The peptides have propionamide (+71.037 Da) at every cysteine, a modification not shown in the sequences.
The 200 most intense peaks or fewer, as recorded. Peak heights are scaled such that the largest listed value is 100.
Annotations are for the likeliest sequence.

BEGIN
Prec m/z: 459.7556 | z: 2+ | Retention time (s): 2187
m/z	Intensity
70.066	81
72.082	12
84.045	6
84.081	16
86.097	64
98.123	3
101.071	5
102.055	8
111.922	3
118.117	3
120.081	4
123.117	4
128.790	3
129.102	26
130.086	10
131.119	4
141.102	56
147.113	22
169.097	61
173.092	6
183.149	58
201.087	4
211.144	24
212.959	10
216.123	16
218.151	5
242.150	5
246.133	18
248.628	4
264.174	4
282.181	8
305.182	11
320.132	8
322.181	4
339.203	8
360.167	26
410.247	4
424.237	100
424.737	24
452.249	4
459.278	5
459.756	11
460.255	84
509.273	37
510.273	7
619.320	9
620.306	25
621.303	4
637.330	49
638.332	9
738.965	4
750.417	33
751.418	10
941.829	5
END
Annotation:
immonium P 70.066
immonium Q-NH3 84.045
immonium K-NH3 84.081
immonium L/I 86.097
immonium Q 101.071
immonium F 120.081
y1-H2O 129.102
y1-NH3 130.086
a2 141.102
y1 147.113
b2 169.097
internal PI-CO 183.149
internal PI 211.144
y2 218.151
internal IQ 242.150
y5-H2O++ 246.133
b3-H2O 264.174
b3 282.181
y3 305.182
internal PIQ 339.203
y8++ 424.237
y8++ iso1 424.737
y4 452.249
prec++ 459.756
y5 509.273
y5 iso1 510.273
y6-H2O 619.320
y6-NH3 620.306
y6 637.330
y6 iso1 638.332
y7 750.417
y7 iso1 751.418
Proposed peptide: APIQGFSAK, almost certain, 99%
Formula: C42H67N11O12 | Calculated mass: 917.4971 Da | Precursor error: -0.5 ppm | Explained intensity: 79% | Backbone bonds with an ion: 8 of 8 | Organism: Bos taurus | Specificity: one end was not made by the enzyme | Residues whose order the peaks leave open: none

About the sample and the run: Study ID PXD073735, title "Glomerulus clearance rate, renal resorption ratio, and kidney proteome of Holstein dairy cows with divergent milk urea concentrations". Sample origin: Bos taurus. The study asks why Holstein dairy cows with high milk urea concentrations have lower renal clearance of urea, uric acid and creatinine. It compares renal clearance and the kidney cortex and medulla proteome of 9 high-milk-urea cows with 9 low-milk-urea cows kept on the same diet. Conditions of this sample: strain: German Holstein; material: kidney cortex and medulla; medium: total mixed ration, 15% crude protein. Digestion was done with trypsin. The experiment used Q Exactive HF as its mass spectrometer.